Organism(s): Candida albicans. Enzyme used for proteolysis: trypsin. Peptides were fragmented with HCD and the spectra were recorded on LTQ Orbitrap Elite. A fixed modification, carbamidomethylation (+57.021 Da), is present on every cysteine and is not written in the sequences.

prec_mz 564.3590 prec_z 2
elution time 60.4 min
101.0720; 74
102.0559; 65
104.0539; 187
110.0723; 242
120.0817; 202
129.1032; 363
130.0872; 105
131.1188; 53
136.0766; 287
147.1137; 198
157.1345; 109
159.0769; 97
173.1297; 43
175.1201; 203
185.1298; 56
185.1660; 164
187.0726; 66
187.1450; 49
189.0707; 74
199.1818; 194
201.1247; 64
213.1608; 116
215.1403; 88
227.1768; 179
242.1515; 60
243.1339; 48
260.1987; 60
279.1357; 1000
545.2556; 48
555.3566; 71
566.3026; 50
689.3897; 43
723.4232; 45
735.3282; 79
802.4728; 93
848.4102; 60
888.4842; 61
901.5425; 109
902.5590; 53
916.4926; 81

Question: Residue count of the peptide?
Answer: Number of residues: 10.

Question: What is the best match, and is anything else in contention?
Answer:
#1 ILVLDKGEIK: confident, 99%

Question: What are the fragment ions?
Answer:
Imm-E	102.0559
y1-H2O+	129.1032
y1-NH3+	130.0872
y1+	147.1137
a2+	199.1818
b2+	227.1768
y2+	260.1987
parent-H2O++	555.3566
y6+	689.3897
y7+	802.4728
y8+	901.5425

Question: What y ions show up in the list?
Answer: y1, y2, y6, y7 and y8.

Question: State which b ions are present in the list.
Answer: b2.

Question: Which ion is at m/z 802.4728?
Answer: The peak at m/z 802.4728 is assigned to y7+, which represents the last 7 residues (LDKGEIK), charge 1+.